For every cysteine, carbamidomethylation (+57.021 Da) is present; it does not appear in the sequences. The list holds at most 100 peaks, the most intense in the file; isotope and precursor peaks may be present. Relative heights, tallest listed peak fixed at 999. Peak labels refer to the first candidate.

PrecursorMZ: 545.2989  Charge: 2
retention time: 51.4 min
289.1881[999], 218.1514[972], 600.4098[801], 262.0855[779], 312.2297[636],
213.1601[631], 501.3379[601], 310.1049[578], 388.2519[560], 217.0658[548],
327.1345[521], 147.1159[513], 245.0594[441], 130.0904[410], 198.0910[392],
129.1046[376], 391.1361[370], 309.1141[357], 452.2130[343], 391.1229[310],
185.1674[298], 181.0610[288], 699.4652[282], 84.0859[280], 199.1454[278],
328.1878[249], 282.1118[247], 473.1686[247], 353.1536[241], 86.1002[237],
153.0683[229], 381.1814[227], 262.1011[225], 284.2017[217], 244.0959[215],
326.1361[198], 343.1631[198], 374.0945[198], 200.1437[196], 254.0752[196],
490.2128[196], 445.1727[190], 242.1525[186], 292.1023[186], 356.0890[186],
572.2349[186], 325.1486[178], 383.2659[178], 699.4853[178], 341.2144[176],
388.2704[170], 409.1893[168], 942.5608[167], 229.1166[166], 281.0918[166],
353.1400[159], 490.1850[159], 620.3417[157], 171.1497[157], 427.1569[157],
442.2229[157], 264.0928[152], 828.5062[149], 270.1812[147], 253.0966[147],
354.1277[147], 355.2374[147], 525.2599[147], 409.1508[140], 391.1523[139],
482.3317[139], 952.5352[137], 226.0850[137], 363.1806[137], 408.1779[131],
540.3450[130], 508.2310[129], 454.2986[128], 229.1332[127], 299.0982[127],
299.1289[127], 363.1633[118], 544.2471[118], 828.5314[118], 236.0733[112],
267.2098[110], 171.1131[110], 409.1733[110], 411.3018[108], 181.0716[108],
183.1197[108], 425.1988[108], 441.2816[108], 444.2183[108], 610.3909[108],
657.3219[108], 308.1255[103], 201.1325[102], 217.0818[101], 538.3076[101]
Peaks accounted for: {"147.12": "y1 +K", "218.15": "y2 +A", "289.19": "y3 +A", "388.25": "y4 +V", "501.34": "y5 +I", "600.41": "y6 +V", "699.49": "y7 +V", "828.53": "y8 +E", "942.56": "y9 +N", "262.09": "b2 +M[+15.9949]N", "391.12": "b3 +E", "245.06": "b2-NH3", "374.09": "b3-NH3", "473.17": "b4-NH3", "572.23": "b5-NH3", "242.15": "int(VAA)", "312.23": "int(VVI)", "325.15": "int(NEV-H2O)", "328.19": "int(EVV)", "343.16": "int(NEV)", "355.24": "int(IVAA)", "383.27": "int(VIVA)"}
Best hit: M[+15.9949]NEVVIVAAK
Estimated confidence: confident, 99%
Competing matches: none close
PTMs: oxidation on M1
Elemental formula: C47H84N12O15S
Precursor mass error: -6.2 ppm
Share of listed intensity explained: 36%
Precursor neutral mass: 1088.583 Da

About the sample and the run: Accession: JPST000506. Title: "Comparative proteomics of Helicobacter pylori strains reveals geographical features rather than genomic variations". Experimental condition: organism: Helicobacter pylori. Digested with trypsin.